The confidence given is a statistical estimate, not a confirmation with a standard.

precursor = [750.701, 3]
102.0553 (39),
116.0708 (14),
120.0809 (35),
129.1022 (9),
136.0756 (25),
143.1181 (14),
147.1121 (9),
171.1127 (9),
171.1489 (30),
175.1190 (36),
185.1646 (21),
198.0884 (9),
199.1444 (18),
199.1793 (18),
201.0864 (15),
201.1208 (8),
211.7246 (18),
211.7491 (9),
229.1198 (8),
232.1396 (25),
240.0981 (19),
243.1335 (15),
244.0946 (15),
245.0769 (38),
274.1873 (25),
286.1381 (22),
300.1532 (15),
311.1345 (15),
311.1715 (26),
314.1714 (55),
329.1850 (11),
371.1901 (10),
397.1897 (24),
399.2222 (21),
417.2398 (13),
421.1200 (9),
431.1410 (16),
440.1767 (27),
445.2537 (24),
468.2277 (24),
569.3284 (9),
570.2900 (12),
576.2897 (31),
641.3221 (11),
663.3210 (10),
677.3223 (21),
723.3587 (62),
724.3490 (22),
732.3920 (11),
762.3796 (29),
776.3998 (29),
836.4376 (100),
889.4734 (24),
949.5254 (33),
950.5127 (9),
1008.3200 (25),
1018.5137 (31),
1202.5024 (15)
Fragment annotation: 175.1190 [y1], 232.1396 [y2], 445.2537 [y4], 576.2897 [y5], 723.3587 [y6], 836.4376 [y7], 949.5254 [y8], 570.2900 [b5], 641.3221 [b6], 1202.5024 [b11], 240.0981 [b2-NH3], 311.1345 [b3-NH3], 440.1767 [b4-NH3], 286.1381 [ADV internal], 314.1714 [AEI internal], 399.2222 [ADVI internal], 431.1410 [DEAD internal], 102.0553 [Imm-E], 120.0809 [Imm-F]
Best hit: QQAEIAMDEADVIIFMVNGR - 99%
Formula: C96H156N26O32S2; Monoisotopic mass: 2249.0820 Da; Share of listed intensity explained: 47%; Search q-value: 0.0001; Source protein: GTPase Der (der, P50743); Protein positions: 74-93; Residues whose order the peaks leave open: Q1-I5, M7-D11, V17-N18

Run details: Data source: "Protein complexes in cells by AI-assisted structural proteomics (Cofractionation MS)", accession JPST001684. This sample is of Bacillus subtilis subsp. subtilis str. 168 origin. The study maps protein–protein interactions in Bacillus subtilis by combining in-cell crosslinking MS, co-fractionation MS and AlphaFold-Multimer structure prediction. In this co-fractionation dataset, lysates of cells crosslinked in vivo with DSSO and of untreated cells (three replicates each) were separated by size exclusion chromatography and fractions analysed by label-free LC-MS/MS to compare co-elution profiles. Conditions of this sample: strain: 168. Proteins were digested with trypsin. MS/MS acquired on Q Exactive.